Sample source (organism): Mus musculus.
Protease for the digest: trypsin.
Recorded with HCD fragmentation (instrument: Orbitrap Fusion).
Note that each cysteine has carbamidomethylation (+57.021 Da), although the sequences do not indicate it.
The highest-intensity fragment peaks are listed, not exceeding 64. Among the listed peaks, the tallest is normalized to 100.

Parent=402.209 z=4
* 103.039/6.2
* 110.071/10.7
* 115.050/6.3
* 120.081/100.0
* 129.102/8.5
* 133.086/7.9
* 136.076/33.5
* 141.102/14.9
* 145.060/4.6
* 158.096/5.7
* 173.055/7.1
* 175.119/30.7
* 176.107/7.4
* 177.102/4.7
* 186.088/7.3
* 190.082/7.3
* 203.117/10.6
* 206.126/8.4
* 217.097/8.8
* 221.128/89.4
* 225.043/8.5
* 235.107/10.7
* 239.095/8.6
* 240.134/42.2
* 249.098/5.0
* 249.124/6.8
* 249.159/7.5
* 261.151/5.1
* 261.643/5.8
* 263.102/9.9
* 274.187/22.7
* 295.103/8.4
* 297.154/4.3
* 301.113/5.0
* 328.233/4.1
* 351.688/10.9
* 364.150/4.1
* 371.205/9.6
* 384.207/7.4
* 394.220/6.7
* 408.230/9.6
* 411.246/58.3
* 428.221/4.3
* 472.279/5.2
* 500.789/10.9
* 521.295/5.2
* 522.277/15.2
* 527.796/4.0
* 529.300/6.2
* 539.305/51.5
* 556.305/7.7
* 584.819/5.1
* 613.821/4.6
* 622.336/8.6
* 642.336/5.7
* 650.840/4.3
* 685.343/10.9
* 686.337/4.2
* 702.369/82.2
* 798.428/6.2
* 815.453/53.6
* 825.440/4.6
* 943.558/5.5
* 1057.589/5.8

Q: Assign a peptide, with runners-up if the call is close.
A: TFDGQK[GG]LYQHVR
Assignment confidence: high, 99%

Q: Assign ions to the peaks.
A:
- 175.119: y1 +R
- 274.187: y2 +V
- 411.246: y3 +H
- 206.126: y3++
- 539.305: y4 +Q
- 702.369: y5 +Y
- 351.688: y5++
- 815.453: y6 +L
- 408.230: y6++
- 1057.589: y7 +K[GG]
- 529.300: y7++
- 249.124: b2 +TF
- 364.150: b3 +D
- 394.220: y3-NH3
- 521.295: y4-H2O
- 522.277: y4-NH3
- 261.643: y4-NH3++
- 685.343: y5-NH3
- 798.428: y6-NH3
- 584.819: y8-NH3++
- 221.128: a2
- 145.060: int DG-CO
- 173.055: int DG
- 186.088: int GQ
- 235.107: int FD-CO
- 263.102: int FD
- 301.113: int DGQ
- 371.205: int QK[GG]
- 110.071: imm H
- 120.081: imm F
- 136.076: imm Y

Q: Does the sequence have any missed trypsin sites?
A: No, none.

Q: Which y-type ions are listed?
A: y1, y2, y3, y4, y5, y6 and y7.

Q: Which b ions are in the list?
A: b2 and b3.